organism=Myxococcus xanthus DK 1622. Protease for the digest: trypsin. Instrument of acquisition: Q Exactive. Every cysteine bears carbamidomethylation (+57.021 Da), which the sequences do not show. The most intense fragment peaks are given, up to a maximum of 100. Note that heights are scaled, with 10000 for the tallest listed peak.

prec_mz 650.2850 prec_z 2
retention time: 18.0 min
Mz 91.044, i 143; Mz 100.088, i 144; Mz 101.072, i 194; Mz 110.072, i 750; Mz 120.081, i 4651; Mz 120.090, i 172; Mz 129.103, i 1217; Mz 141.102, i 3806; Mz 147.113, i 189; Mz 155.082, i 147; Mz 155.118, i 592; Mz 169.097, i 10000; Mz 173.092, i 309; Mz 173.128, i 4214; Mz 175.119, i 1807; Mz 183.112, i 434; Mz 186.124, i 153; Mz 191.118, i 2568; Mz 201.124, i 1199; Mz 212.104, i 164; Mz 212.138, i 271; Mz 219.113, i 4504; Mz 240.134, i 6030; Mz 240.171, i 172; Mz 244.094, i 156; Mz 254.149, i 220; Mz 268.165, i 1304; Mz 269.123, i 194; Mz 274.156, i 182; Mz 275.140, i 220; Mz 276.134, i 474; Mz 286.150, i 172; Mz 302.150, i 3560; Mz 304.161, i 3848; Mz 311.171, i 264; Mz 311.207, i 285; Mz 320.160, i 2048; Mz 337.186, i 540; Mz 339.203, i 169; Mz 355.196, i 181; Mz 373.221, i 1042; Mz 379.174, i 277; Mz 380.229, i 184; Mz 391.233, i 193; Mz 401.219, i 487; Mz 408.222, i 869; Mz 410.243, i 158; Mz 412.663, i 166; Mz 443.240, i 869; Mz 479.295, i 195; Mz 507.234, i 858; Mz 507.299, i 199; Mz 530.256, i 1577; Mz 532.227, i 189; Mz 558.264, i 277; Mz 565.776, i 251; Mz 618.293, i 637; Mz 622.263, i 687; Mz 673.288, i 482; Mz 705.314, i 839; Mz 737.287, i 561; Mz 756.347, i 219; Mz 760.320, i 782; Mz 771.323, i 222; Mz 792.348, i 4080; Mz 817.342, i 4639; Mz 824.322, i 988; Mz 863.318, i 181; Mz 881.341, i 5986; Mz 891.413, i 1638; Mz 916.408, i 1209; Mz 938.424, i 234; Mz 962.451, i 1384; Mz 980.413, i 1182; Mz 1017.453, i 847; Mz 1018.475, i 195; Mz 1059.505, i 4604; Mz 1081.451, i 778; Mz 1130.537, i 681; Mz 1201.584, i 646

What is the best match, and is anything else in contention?
FATVGSDDQGM(+15.99)R, probability 0.99

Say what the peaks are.
y1 175.119; y3 379.174; y4 507.234; y5 622.263; y6 737.287; y7 824.322; y7++ 412.663; y8 881.341; y9 980.413; y10 1081.451; b2 219.113; b3 320.160; y5-CH4SO 558.264; y6-CH4SO 673.288; y7-CH4SO 760.320; y8-CH4SO 817.342; y9-CH4SO 916.408; y10-CH4SO 1017.453; y10-H2O++ 532.227; b3-H2O 302.150; b4-H2O 401.219; a2 191.118; imm. Q 101.072; imm. F 120.081

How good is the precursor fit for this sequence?
The m/z should be 650.2853 in theory, so the error is -0.5 ppm.

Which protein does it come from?
Aminotransferase, class I and II family protein (MXAN_0212, Q1DFS9), residues 152 to 163.